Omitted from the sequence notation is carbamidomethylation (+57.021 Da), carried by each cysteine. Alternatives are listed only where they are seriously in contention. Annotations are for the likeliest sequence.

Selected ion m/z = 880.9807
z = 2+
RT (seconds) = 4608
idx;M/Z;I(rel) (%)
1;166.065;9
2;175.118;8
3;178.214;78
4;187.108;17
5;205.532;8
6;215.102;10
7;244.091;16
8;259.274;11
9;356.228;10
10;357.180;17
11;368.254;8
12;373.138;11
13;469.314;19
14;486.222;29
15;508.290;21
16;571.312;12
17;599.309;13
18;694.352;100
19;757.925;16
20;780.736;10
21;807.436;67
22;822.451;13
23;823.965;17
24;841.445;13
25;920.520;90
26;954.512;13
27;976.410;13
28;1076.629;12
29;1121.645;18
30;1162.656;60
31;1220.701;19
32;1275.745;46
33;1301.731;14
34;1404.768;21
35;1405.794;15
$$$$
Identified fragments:
y1: 175.12
y4: 508.29
y6: 694.35
y7: 807.44
y8: 920.52
y9: 1162.66
y10: 1275.75
y11: 1404.77
b3: 357.18
b4: 486.22
b5: 599.31
b6: 841.45
b7: 954.51
y12-H2O 2+: 757.93
a5: 571.31
int(DQ): 244.09
int(LK[GG]): 356.23
int(DQE): 373.14
int(LK[GG]L): 469.31
Proposed sequence: LDQELK[GG]LIGEYGLR [99%]
Modified residues: a diglycine remnant of ubiquitin on K6; Elemental formula: C78H129N21O25; Monoisotopic mass: 1759.9468 Da; Error: -0.0 ppm; Share of listed intensity explained: 68%; Protein: Small ribosomal subunit protein uS4 (RPS9, P46781); Location: 25-38; Species: Homo sapiens; Neutral mass: 1759.947 Da; Order not shown by the fragments: L1-Q3, G9-E10, Y11-L13

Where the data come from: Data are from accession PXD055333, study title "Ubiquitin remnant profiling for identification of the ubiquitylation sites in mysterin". organism=Homo sapiens. Recorded for this sample: strain: HEK293T; material: cells; genotype: mysterin wild type overexpression; extract: K-ε-GG ubiquitin remnant peptide enrichment. The sample was digested using trypsin. Which instrument and fragmentation? Orbitrap Fusion Lumos and HCD.